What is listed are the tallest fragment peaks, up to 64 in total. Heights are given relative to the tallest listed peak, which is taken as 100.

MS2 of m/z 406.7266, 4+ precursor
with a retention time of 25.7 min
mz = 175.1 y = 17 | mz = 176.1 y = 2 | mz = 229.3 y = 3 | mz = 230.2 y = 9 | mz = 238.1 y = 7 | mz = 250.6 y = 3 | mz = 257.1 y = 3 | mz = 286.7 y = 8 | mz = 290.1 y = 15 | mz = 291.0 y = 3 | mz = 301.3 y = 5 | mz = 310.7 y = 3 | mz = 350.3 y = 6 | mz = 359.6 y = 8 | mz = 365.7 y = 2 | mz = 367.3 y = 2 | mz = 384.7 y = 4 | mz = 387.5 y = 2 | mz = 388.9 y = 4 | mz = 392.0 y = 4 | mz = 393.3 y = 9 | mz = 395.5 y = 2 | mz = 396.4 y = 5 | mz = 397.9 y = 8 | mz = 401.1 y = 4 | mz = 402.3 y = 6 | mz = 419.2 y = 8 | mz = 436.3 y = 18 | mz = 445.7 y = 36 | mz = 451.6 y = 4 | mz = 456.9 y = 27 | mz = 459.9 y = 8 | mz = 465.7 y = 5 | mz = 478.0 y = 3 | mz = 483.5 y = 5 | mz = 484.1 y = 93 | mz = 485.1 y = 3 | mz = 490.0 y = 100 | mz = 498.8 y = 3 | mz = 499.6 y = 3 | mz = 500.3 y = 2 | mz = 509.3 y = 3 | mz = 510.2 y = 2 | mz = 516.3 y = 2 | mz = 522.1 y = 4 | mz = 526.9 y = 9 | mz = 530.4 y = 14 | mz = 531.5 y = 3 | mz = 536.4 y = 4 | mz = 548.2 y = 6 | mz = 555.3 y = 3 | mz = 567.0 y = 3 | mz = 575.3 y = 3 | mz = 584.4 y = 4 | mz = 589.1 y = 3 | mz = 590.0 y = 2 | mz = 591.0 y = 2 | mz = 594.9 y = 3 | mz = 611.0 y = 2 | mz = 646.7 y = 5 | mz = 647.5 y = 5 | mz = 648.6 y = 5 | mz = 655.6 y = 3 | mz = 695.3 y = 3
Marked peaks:
y1 +R: 175.1
y2 +D: 290.1
y3 +E: 419.2
y4 +E: 548.2
y5 +F: 695.3
y6^2 +K(tmt): 526.9
b3^2 +(tmt)-ARD: 286.7
b7^3: 445.7
b8^3 +D: 484.1
b3-NH3: 555.3
Shortlist:
  (tmt)-ARDK(tmt)FEEDR (prob. 0.99)
Precursor mass error: -0.6 ppm; Intensity explained: 36%; Bonds covered: 6 of 8; Observed mass: 1622.877 Da

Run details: This one is from Homo sapiens. Conditions of this sample: fraction: 17. Enzyme: trypsin. Acquisition details: instrument Orbitrap Fusion Lumos, fragmentation CID. Expect fragment mass errors of up to 0.5 m/z.